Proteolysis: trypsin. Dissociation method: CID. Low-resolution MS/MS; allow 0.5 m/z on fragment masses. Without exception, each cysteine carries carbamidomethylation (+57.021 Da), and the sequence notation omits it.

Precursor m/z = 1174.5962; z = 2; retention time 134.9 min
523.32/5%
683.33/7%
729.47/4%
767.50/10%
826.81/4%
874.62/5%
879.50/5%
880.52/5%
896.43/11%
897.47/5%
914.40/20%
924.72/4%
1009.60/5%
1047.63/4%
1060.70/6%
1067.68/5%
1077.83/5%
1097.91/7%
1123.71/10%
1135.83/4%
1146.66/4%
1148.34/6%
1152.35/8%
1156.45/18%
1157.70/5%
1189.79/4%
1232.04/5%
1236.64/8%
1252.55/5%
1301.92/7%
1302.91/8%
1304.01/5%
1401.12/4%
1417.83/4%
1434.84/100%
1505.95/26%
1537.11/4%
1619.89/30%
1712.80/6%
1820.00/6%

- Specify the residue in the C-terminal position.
  K (lysine).

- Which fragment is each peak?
  523.32 → y4
767.50 → y6 +ML
880.52 → y7 +I
1009.60 → y8 +E
1123.71 → y9 +N
1236.64 → y10 +L
1434.84 → y12 +PT
1505.95 → y13 +A
1619.89 → y14 +N
1820.00 → y16 +SL
1067.68 → y19++ +QGE
729.47 → b7
914.40 → b9 +NA
1712.80 → b16
1417.83 → y12-NH3
896.43 → b9-H2O

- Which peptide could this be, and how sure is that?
  VDQGESLNAPTLNEIMLNVYK
Certainty: 0.99

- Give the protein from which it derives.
  Oligopeptidase F (pepF, A0A0H3KGB8), residues 472 to 492.

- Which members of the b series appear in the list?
  b7, b9 and b16.